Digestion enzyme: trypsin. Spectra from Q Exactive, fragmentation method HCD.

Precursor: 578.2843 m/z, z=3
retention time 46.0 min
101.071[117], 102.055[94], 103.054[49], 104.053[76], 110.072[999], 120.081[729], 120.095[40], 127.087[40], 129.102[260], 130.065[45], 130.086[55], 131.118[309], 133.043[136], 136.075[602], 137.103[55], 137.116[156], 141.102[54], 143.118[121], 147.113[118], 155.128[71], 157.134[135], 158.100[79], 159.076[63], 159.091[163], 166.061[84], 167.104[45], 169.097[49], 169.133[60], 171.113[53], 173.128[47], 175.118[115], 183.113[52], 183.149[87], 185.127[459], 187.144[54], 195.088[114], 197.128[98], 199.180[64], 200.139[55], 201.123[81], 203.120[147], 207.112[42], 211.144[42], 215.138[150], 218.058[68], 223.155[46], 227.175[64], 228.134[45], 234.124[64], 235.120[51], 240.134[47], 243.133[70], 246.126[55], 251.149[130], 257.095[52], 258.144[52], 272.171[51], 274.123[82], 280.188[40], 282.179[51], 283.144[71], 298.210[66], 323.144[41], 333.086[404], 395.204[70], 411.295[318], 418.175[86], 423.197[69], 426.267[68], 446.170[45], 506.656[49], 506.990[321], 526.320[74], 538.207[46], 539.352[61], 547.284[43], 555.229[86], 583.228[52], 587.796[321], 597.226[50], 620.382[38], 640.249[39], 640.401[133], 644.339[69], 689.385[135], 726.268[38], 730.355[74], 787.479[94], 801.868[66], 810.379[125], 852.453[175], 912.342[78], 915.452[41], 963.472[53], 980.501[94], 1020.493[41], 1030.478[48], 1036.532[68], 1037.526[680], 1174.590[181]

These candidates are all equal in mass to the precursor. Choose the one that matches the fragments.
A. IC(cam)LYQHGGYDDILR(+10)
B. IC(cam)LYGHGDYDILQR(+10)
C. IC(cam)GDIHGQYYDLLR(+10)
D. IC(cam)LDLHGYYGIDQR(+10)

C, IC(cam)GDIHGQYYDLLR(+10).

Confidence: 99%
Peak labels:
  185.127 y1 +R(+10)
  298.210 y2 +L
  411.295 y3 +L
  526.320 y4 +D
  689.385 y5 +Y
  852.453 y6 +Y
  980.501 y7 +Q
  1037.526 y8 +G
  1174.590 y9 +H
  587.796 y9 2+
  644.339 y10 2+ +I
  730.355 y12 2+ +GD
  810.379 y13 2+ +C(cam)
  274.123 b2 +IC(cam)
  446.170 b4 +GD
  963.472 y7-NH3
  1020.493 y8-NH3
  801.868 y13-NH3 2+
  246.126 a2
  418.175 a4
  323.144 internal-HGQ
  333.086 internal-C(cam)GD
  423.197 internal-GDIH
  101.071 imm(Q)
  110.072 imm(H)
  133.043 imm(C(cam))
  136.075 imm(Y)